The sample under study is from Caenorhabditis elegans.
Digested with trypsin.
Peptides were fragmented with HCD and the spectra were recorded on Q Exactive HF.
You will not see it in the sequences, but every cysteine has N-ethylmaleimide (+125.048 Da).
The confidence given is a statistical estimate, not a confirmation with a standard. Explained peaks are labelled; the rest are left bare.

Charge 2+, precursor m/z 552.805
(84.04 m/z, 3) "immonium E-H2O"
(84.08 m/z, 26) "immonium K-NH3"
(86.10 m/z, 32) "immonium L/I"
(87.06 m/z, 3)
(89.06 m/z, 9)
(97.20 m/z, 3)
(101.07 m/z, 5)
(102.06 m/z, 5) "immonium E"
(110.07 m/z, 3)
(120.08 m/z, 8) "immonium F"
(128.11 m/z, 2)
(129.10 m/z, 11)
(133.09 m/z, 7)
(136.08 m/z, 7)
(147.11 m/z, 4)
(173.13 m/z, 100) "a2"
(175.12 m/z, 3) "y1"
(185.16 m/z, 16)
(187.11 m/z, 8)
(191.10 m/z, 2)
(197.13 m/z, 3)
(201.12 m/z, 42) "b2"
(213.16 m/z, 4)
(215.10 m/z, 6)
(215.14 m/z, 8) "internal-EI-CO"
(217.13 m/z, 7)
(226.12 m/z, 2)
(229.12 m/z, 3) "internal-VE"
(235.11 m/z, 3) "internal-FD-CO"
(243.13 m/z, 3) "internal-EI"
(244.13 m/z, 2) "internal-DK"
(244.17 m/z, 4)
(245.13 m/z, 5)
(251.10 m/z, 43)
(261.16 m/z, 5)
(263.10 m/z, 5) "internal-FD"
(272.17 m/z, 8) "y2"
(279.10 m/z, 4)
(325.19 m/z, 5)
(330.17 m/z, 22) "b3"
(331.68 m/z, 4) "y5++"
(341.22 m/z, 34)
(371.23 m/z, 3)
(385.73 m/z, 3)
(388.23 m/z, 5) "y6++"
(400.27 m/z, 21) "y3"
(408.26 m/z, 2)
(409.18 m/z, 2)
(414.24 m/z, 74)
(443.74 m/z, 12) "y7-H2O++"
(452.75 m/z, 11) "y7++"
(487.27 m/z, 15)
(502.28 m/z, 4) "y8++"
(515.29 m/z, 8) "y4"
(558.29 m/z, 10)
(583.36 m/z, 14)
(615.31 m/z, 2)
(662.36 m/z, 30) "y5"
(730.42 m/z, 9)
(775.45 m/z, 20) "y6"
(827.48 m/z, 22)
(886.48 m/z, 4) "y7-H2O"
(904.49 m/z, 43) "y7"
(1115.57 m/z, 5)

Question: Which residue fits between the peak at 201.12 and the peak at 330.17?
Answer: The gap is 129.05, which matches glutamate (E), residue mass 129.04.

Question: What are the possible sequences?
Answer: TVEIFDKPR, near certain, 99%

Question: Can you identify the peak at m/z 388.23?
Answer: m/z 388.23 is labelled y6++, which refers to the last 6 residues (IFDKPR), charge 2+.